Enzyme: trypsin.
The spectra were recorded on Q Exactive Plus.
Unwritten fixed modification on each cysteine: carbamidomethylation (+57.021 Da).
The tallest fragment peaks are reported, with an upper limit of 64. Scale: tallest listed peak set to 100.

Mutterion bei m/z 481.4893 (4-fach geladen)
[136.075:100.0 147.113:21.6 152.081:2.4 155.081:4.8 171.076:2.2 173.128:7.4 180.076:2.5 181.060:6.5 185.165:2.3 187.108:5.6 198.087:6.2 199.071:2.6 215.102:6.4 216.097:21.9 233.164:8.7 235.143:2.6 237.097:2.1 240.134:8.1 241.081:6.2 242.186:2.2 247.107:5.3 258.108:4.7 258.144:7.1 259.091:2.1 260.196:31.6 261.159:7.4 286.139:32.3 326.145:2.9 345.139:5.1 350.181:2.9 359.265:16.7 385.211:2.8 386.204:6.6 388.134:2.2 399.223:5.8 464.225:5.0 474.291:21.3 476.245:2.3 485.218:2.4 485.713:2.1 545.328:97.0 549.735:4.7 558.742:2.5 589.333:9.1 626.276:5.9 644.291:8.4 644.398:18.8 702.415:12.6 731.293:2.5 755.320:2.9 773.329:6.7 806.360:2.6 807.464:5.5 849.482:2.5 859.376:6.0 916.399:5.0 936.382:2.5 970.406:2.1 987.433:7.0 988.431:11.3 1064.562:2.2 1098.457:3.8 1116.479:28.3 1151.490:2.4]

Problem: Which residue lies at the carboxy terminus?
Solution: K (lysine).

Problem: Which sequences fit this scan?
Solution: GASQEEEKGAEYVADVLK, probability 0.99

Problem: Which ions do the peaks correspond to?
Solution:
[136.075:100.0[imm. Y] 147.113:21.6[y1] 152.081:2.4[?] 155.081:4.8[?] 171.076:2.2[?] 173.128:7.4[?] 180.076:2.5[?] 181.060:6.5[?] 185.165:2.3[?] 187.108:5.6[internal DV-CO] 198.087:6.2[b3-H2O] 199.071:2.6[?] 215.102:6.4[internal DV] 216.097:21.9[b3] 233.164:8.7[?] 235.143:2.6[?] 237.097:2.1[?] 240.134:8.1[internal EK-H2O] 241.081:6.2[internal EE-H2O] 242.186:2.2[y2-H2O] 247.107:5.3[?] 258.108:4.7[internal QE] 258.144:7.1[internal EK] 259.091:2.1[internal EE] 260.196:31.6[y2] 261.159:7.4[?] 286.139:32.3[internal VAD] 326.145:2.9[b4-H2O] 345.139:5.1[internal SQE] 350.181:2.9[?] 359.265:16.7[y3] 385.211:2.8[internal VADV] 386.204:6.6[internal EKGA] 388.134:2.2[internal EEE] 399.223:5.8[internal ADVL] 464.225:5.0[?] 474.291:21.3[y4] 476.245:2.3[?] 485.218:2.4[b10-H2O++] 485.713:2.1[b10-NH3++] 545.328:97.0[y5] 549.735:4.7[b11-H2O++] 558.742:2.5[b11++] 589.333:9.1[?] 626.276:5.9[?] 644.291:8.4[?] 644.398:18.8[y6] 702.415:12.6[?] 731.293:2.5[?] 755.320:2.9[?] 773.329:6.7[?] 806.360:2.6[?] 807.464:5.5[y7] 849.482:2.5[?] 859.376:6.0[b8] 916.399:5.0[b9] 936.382:2.5[?] 970.406:2.1[b10-NH3] 987.433:7.0[b10] 988.431:11.3[?] 1064.562:2.2[y10] 1098.457:3.8[?] 1116.479:28.3[b11] 1151.490:2.4[?]]